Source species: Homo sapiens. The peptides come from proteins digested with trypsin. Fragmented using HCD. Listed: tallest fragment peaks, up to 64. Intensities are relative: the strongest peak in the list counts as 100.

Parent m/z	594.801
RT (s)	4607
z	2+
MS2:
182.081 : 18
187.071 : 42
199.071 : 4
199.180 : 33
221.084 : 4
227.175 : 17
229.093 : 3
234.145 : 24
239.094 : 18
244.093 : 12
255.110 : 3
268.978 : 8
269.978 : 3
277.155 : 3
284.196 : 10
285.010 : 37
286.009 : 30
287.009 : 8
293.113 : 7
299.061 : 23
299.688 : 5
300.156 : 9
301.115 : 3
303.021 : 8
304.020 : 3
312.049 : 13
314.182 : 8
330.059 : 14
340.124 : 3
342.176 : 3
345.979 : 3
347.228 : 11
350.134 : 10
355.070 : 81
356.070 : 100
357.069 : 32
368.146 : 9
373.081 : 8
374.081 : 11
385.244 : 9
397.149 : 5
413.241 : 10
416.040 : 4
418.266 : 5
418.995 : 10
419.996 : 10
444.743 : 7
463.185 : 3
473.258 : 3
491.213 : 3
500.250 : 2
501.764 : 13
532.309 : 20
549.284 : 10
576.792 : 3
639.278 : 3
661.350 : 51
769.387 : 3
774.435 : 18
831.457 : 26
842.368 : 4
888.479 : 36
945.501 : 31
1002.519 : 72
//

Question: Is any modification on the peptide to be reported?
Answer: Yes. To report: deamidation on N1.

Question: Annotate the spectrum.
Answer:
234.145  y2
347.228  y3
418.266  y4
532.309  y5
661.350  y6
774.435  y7
831.457  y8
888.479  y9
444.743  y9++
945.501  y10
473.258  y10++
1002.519  y11
501.764  y11++
187.071  b2
244.093  b3
301.115  b4
842.368  b10
340.124  b5-H2O
397.149  b6-H2O
639.278  b8-H2O
229.093  internal-GGGG
300.156  internal-GLE

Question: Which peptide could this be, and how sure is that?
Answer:
* N(+0.98)AGGGGLENALSK (very high)

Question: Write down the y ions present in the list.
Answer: y2, y3, y4, y5, y6, y7, y8, y9, y10 and y11.

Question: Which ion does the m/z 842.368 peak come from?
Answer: The signal at m/z 842.368 is annotated b10: the first 10 residues (NAGGGGLENA), charge 1+.

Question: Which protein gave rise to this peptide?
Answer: Immunity-related GTPase family Q protein (IRGQ, Q8WZA9), residues 356 to 368.

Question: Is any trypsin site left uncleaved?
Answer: No.